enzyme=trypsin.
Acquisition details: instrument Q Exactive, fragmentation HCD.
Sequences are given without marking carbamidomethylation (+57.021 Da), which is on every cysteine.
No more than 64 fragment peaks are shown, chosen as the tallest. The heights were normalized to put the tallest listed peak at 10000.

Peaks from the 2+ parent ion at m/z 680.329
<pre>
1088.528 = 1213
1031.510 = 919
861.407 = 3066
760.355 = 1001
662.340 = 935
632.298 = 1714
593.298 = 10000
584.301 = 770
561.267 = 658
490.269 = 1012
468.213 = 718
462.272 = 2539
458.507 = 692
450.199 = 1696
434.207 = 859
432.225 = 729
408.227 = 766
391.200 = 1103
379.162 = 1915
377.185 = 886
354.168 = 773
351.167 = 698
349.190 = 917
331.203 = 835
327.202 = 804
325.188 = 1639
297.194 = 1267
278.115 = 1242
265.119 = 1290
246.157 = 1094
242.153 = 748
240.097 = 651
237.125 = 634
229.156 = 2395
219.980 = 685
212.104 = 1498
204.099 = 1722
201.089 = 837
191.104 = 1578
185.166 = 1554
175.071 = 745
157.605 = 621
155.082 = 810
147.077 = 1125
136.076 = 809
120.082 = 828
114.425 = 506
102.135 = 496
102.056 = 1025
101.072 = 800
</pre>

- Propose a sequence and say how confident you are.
  SSPGGLTQAEGEAR
ID confidence: firm, 99%

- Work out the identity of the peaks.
  101.072,imm(Q)
102.056,imm(E)
147.077,a2+
175.071,b2+
212.104,internal PGG
246.157,y2+
325.188,internal PGGL
432.225,y4+
561.267,y5+
584.301,y12-H2O++
593.298,y12++
632.298,y6+
760.355,y7+
861.407,y8+
1031.510,y10+
1088.528,y11+

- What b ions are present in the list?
  b2.

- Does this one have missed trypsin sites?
  None were missed.

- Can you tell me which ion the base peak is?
  m/z 593.298 is identified as y12++, representing the last 12 residues (PGGLTQAEGEAR), charge 2+.